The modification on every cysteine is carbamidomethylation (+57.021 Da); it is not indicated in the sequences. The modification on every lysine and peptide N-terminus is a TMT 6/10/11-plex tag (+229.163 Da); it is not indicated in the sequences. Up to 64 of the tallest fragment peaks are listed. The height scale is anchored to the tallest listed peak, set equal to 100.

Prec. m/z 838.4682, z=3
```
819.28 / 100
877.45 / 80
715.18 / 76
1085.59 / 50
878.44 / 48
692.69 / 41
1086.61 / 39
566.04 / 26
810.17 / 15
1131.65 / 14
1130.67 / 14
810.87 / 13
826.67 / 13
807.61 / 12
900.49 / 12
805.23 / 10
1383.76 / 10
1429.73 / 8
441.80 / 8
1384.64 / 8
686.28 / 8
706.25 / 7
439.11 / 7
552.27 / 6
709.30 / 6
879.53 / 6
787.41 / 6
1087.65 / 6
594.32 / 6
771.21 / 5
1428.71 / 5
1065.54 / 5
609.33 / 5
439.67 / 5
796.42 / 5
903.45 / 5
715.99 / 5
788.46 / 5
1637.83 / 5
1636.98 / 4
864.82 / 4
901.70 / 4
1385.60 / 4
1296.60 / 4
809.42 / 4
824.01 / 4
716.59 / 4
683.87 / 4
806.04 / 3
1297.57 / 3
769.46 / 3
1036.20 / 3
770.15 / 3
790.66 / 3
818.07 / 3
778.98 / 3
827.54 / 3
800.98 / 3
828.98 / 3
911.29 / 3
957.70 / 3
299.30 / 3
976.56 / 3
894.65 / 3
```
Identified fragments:
- y3 +FAK, 594.32
- y4 +D, 709.30
- y6 +PA, 877.45
- y7 +V, 976.56
- y9 +PG, 1130.67
- y9 2+, 566.04
- y10 2+ +S, 609.33
- y12 +PN, 1428.71
- y12 2+, 715.18
- y13 2+ +Q, 778.98
- y14 2+ +G, 807.61
- b6, 686.28
- b7 +T, 787.41
- b8 +L, 900.49
- b10 +GQ, 1085.59
- b12 +PN, 1296.60
- b13 +S, 1383.76
- b13 2+, 692.69
- b16 +PGV, 1636.98
- b16 2+, 819.28
- b16-H2O 2+, 810.17
- y6 13C, 878.44
- b10 13C, 1086.61
- b12 13C, 1297.57
- b13 13C, 1384.64
- b16 13C, 1637.83
Peptide: AGSGALTLGQPNSPGVPADFAK
Confidence: 99%
Theoretical neutral mass: 2512.3691 Da | Mass error: +5.4 ppm | Explained intensity: 74% | Cleavages seen: 11 of 21 | From protein: Glutamate-1-semialdehyde 2,1-aminomutase (hemL, Q8X4V5) | Position in protein: 153-174 | Measured neutral mass: 2512.383 Da | Stretches of unproven order: A1-L6, P11-N12, P14-G15, P17-A18, F20-K22

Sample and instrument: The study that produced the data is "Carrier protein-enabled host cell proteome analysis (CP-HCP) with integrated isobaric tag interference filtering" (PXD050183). Sample species: Escherichia coli. Recorded for this sample: strain: DH5-alpha; material: cell lysate digest; medium: LB broth. The protein sample was treated with trypsin for digestion. Acquisition details: instrument Orbitrap Fusion, fragmentation CID. Low-resolution MS/MS; allow 0.5 m/z on fragment masses.